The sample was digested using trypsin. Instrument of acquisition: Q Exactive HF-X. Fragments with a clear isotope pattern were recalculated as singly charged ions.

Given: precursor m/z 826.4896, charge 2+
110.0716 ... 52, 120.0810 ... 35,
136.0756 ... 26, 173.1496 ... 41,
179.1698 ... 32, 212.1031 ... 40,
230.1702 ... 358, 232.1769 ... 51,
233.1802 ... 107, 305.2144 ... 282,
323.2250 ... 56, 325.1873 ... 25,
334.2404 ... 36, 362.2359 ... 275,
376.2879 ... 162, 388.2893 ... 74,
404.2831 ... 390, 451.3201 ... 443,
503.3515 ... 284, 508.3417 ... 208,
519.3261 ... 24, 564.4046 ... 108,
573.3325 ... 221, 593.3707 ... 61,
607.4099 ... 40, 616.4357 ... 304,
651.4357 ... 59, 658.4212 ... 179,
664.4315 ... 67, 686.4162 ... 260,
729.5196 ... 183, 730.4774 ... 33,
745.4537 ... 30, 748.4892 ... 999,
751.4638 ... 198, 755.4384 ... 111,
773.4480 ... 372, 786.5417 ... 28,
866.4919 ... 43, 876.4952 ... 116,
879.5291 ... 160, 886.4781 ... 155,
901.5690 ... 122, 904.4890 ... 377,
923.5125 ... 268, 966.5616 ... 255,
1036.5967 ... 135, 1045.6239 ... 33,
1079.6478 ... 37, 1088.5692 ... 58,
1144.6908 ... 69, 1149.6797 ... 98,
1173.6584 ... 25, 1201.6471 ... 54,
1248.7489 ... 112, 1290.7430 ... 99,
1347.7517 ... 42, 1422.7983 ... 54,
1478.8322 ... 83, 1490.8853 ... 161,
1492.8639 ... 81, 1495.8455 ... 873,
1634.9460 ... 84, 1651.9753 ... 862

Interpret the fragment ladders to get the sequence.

The precursor's neutral mass is 1650.965 Da, given m/z 826.4896 and charge 2+.

y ions, from the C-terminus, starting at water plus a proton (19.018):
y1 451.3201: +432.3023 = K(+304.21)
y2 564.4046: +113.0845 = L/I
y3 651.4357: +87.0311 = S
y4 748.4892: +97.0535 = P
y5 879.5291: +131.0399 = M
y6 966.5616: +87.0325 = S
y7 1079.6478: +113.0862 = L/I
y9 1290.7430: +211.0952 = a gap (could be N + P, in either order)
The whole peptide (MH+) lies 361.23 above the last y ion, matching G with the terminal +304.21

b-ion ladder, read starting at the N-terminus, from a single proton (1.007):
b1 362.2359: +361.2286 = G with the terminal +304.21
b3 573.3325: +211.0966 = a gap (could be N + P, in either order)
b4 686.4162: +113.0837 = L/I
b5 773.4480: +87.0318 = S
b6 904.4890: +131.0410 = M
b8 1088.5692: +184.0802 = a gap (could be P + S, in either order)
b9 1201.6471: +113.0779 = L/I
From the final b ion to the whole peptide (MH+ minus water): 432.31 = K(+304.21)

Together the steps give (tmtpro)-G<gap 211.0966>LSMPSLK(tmtpro), with each open stretch written as its mass. Any L could be I.

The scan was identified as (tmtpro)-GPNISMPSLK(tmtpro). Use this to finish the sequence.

PN weighs 211.096, for the gap of 211.0966.
Peptide mass: 1650.962 Da (calculated).

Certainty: confident
Fragment matches:
748.4892 → y4
1651.9753 → precursor
451.3201 → y1
904.4890 → b6
773.4480 → b5
305.2144 → cleaved tag
362.2359 → b1
686.4162 → b4
966.5616 → y6
573.3325 → b3
658.4212 → a4
879.5291 → y5
886.4781 → b6-H2O
876.4952 → a6
755.4384 → b5-H2O
564.4046 → y2
1290.7430 → y9
651.4357 → y3
1088.5692 → b8
1201.6471 → b9
1079.6478 → y7
334.2404 → a1
730.4774 → y4-H2O
745.4537 → a5
325.1873 → internal PNI
1173.6584 → a9